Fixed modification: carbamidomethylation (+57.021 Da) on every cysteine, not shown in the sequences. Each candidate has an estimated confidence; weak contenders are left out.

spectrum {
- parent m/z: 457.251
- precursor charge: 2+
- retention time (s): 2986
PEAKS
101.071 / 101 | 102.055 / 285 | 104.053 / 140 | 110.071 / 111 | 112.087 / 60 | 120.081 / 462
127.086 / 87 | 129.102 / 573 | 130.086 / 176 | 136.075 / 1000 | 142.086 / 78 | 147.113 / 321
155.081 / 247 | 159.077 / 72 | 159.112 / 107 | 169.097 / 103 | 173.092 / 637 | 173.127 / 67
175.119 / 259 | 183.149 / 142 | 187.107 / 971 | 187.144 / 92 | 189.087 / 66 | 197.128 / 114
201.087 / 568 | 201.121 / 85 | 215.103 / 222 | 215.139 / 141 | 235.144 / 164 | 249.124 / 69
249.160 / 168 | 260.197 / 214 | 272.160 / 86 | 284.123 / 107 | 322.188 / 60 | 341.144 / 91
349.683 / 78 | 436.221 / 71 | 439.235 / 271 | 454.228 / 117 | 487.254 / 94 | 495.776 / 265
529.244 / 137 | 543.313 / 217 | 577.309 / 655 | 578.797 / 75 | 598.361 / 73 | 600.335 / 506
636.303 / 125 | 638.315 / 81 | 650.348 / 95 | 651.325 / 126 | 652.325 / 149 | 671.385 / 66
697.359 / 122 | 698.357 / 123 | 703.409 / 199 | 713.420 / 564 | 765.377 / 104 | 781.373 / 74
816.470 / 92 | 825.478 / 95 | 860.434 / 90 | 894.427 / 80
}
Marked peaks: a2 at 173.092; y1-H2O at 129.102; b2 at 201.087; y7 at 713.420; y6 at 600.335; y1 at 147.113; Imm-E at 102.055; y5 at 543.313; y2 at 260.197; y1-NH3 at 130.086; b7-H2O at 636.303; int PAD at 284.123; int GPAD at 341.144; y5++ at 272.160
First choice: AELGPADIK 99%
Modified residues: none | Neutral mass: 912.487 Da | Residues the ladder does not order: A1-E2, P5-D7

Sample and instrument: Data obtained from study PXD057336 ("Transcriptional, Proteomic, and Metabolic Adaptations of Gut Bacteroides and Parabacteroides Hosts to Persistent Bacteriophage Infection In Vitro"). For digestion, trypsin was used. Fragmentation by HCD; spectra measured on Orbitrap Exploris 480.